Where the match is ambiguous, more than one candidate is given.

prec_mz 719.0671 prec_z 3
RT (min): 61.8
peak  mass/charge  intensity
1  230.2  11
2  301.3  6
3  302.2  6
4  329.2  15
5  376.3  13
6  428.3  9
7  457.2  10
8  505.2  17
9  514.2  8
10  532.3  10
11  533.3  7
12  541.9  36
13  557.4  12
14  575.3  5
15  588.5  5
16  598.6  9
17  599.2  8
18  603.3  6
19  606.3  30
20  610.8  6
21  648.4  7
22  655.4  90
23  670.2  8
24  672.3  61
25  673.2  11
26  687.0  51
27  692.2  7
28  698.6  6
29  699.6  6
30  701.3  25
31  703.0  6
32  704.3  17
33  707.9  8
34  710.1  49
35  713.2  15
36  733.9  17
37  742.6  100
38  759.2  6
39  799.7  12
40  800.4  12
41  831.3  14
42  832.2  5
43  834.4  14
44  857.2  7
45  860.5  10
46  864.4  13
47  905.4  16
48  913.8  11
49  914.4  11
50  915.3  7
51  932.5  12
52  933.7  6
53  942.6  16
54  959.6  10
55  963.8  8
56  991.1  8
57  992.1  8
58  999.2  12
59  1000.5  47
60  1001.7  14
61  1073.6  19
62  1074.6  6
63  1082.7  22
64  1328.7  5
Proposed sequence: [TMT6plex]-VVEN[Deamidated]STVNPQNNK[TMT6plex]PR [near certain, 99%]
Mass error: -0.2 ppm
Intensity explained: 48%
Cleavages seen: 10 of 14
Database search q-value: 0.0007
From protein: Peptidyl-prolyl cis-trans isomerase (PAPYR_9188, A0ABQ8UCK2)
Protein positions: 223-237
Residues whose order the peaks leave open: P9-K13
Interpreted peaks: [(742.6, "y11^2"), (655.4, "b4-17"), (672.3, "b4"), (541.9, "y7^2"), (1082.7, "y7"), (1073.6, "b8"), (942.6, "b13^2"), (329.2, "b1"), (713.2, "precursor-18^3"), (864.4, "y13^2"), (800.4, "y12^2"), (557.4, "b3"), (914.4, "y14^2"), (673.2, "b4 13C"), (860.5, "b6"), (959.6, "b7"), (428.3, "b2"), (599.2, "y8^2"), (991.1, "b14^2"), (648.4, "y9^2"), (301.3, "a1"), (1074.6, "b8 13C"), (759.2, "b5")]

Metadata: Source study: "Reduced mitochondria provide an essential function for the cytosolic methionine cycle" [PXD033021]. Source species: Paratrimastix pyriformis. Conditions of this sample: material: cells; tmt channels: differential centrifugation subcellular fractions (LOPIT). Peptides were produced with trypsin as the protease. Precursors were fragmented using CID; instrument: Orbitrap Fusion. Fragments were measured at unit resolution, so match them within 0.5 m/z.